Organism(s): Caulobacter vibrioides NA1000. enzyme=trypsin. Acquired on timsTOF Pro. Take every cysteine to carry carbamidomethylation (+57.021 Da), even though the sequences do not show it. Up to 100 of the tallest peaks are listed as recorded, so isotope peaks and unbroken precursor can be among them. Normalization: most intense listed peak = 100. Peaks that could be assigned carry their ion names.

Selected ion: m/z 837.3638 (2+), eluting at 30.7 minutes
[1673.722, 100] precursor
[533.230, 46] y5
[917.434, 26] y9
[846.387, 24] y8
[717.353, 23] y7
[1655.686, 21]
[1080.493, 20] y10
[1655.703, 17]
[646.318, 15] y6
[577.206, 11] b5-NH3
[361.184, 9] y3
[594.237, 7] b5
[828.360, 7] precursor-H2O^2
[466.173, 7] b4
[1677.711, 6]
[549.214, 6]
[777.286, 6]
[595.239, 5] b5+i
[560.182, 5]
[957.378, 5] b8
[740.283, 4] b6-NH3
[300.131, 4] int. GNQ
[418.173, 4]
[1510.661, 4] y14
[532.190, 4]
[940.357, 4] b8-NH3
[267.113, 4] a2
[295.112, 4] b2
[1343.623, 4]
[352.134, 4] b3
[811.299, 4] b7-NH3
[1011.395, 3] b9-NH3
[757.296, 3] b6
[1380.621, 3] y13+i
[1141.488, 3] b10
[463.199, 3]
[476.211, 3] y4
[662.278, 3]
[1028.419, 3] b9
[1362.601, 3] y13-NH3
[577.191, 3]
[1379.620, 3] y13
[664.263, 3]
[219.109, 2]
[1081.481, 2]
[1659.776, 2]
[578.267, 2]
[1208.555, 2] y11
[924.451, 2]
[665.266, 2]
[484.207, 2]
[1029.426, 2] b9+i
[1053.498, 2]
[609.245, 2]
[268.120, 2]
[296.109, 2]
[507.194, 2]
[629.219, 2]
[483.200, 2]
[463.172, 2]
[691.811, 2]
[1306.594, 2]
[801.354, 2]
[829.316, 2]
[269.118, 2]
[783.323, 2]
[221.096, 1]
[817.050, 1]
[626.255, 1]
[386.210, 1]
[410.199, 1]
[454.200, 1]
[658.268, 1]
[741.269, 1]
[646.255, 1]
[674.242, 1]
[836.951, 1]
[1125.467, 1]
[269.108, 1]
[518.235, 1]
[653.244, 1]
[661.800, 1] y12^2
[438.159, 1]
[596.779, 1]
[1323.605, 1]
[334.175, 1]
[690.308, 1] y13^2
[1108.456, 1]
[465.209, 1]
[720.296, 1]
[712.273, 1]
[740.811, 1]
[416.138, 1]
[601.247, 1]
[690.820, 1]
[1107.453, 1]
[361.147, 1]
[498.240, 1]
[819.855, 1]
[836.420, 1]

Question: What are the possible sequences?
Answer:
1) YMGNQYAEAIGDADR: near certain

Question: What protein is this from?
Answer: Outer membrane protein assembly factor BamD (bamD, Q9A6U9), residues 89 to 103.

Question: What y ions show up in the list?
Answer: y3, y4, y5, y6, y7, y8, y9, y10, y11, y12, y13 and y14.

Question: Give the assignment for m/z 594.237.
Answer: mz=594.237; ion=b5; description=the first 5 residues (YMGNQ), charge 1+